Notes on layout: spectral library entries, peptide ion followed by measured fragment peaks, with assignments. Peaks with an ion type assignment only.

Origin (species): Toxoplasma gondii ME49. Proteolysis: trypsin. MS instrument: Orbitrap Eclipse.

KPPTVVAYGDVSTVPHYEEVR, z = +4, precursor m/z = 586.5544
110.071	51 imm H
136.075	528 imm Y
175.119	132 y1
187.108	69 internal VS
199.107	79 internal PT
235.118	85 internal PH
274.187	106 y2
336.120	70 internal YGD
416.702	136 y6^2
465.229	399 y7^2
494.296	85 internal PPTVV
523.326	199 b5
565.338	60 internal PPTVVA
608.806	194 y10^2
622.396	165 b6
693.431	335 b7
695.338	159 y5
929.451	999 y7
1028.536	219 b10
1129.552	73 y9
1216.592	85 y10
Reliability: almost certain

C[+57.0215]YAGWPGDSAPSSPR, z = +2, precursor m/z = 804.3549
133.042	66 a1
136.075	36 imm Y
159.091	59 imm W
270.109	36 internal PGD
272.171	38 y2
296.106	292 a2
324.101	168 b2
395.138	197 b3
452.158	132 b4
485.733	38 y10^2
543.289	82 y5
610.244	128 a5
614.327	49 y6
638.242	63 b5
701.358	165 y7
873.402	53 y9
970.459	999 y10
1213.560	87 y12
1284.608	44 y13
Reliability: highly likely

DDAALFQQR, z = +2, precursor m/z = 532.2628
84.044	91 imm Q-NH3
86.096	487 imm L/I
88.039	55 a1
101.071	72 imm Q
120.081	96 imm F
158.092	68 y1-NH3
175.119	296 y1
187.072	71 internal DA
203.066	143 a2
231.061	576 b2
274.103	77 a3
284.090	60 b3-H2O
286.151	86 y2-NH3
302.099	657 b3
303.177	65 y2
373.136	240 b4
431.236	248 y3
486.218	59 b5
561.274	87 y4-NH3
578.305	999 y4
691.388	978 y5
762.425	595 y6
833.460	215 y7
Reliability: almost certain